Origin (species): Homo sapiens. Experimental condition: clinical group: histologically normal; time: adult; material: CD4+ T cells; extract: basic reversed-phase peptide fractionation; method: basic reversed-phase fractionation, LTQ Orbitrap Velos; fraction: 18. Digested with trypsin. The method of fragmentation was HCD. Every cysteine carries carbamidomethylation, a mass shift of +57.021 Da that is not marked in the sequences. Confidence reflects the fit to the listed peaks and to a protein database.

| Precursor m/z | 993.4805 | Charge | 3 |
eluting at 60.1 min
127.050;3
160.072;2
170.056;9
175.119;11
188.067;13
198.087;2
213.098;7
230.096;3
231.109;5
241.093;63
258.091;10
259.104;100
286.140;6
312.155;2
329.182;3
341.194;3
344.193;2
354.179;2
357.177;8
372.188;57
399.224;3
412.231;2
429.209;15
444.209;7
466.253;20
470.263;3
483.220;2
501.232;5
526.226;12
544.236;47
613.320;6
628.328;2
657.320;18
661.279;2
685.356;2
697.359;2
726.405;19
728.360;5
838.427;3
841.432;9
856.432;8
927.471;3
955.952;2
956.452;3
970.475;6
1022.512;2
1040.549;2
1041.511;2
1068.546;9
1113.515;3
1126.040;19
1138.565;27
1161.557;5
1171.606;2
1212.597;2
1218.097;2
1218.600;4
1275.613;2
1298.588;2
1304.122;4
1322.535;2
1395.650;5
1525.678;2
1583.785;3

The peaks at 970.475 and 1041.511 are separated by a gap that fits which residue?
Taking the difference yields 71.036, in agreement with alanine (A), residue mass 71.037.

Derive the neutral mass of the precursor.
In daltons, 2977.420, from (m/z − 1.00728) × 3.

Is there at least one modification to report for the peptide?
Yes. Modification list: carbamylation on the N-terminus.

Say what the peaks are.
y1 +R	175.119
y4 +PGH	466.253
y5 +F	613.320
y6 +L	726.405
y7 +D	841.432
y8 +E	970.475
y9 +A	1041.511
y10 +P	1138.565
y11 +C	1298.588
y12 +P	1395.650
y17^2+	955.952
y20^2+ +PSR	1126.040
y21^2+ +A	1161.557
y22^2+ +L	1218.097
y23^2+ +D	1275.613
y24^2+ +G	1304.122
b2 +[Carbamyl]-GS	188.067
b3 +A	259.104
b4 +L	372.188
b5 +G	429.209
b6 +D	544.236
b7 +L	657.320
b8 +A	728.360
b11 +PSR	1068.546
b16	1583.785
b2-H2O	170.056
b3-H2O	241.093
b4-H2O	354.179
b6-H2O	526.226
a2	160.072
a3	231.109
a4	344.193
a11	1040.549
int. PC-CO	230.096
int. PC	258.091
int. LGD	286.140
int. SALG	329.182
int. PSR	341.194
int. ALGD	357.177
int. LGDL	399.224
int. APSR	412.231
y17^2+ iso1	956.452
y22^2+ iso1	1218.600

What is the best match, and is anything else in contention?
  [Carbamyl]-GSALGDLAPSRPPSFSPCPAEDLFPGHR: 0.99

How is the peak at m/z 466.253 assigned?
m/z 466.253 = y4; the last 4 residues (PGHR), charge 1+.

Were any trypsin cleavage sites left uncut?
No missed sites.